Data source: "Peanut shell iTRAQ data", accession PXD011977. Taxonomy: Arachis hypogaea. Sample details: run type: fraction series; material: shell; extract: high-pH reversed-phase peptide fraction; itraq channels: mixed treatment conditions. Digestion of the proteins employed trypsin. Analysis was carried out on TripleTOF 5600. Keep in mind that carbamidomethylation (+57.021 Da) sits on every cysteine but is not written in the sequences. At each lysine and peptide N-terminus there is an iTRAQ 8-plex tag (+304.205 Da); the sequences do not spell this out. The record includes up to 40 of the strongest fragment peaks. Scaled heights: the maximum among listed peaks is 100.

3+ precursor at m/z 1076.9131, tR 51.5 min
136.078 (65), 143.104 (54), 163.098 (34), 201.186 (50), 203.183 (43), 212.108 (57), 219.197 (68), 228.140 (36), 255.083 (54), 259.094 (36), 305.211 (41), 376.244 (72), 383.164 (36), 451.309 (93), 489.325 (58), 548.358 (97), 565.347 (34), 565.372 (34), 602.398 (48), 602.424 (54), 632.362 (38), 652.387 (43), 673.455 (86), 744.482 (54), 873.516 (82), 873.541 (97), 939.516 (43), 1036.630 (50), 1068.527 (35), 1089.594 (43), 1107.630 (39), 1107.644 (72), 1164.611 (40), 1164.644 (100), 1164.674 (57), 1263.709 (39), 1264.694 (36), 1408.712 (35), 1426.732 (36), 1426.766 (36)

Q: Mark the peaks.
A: 136.078 is Imm-Y | 305.211 is tag ion | 376.244 is b(1) | 451.309 is y(1) | 489.325 is b(2) | 565.372 is y(2) | 602.424 is b(3) | 652.387 is y(3) | 673.455 is b(4) | 744.482 is b(5) | 873.541 is b(6) | 939.516 is y(6) | 1036.630 is b(7) | 1068.527 is y(7) | 1089.594 is b(8)-H2O | 1107.630 is b(8) | 1164.644 is b(9) | 1263.709 is b(10) | 1264.694 is b(10) isotope | 1408.712 is y(10)-H2O | 1426.732 is y(10)

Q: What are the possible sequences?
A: ALIAAEYAGVQVQLAPNFEMGVSNK
Confidence: 0.99
Alternative assignments: none found

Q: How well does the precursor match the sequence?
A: Calc. m/z 1076.9231, error -9.3 ppm.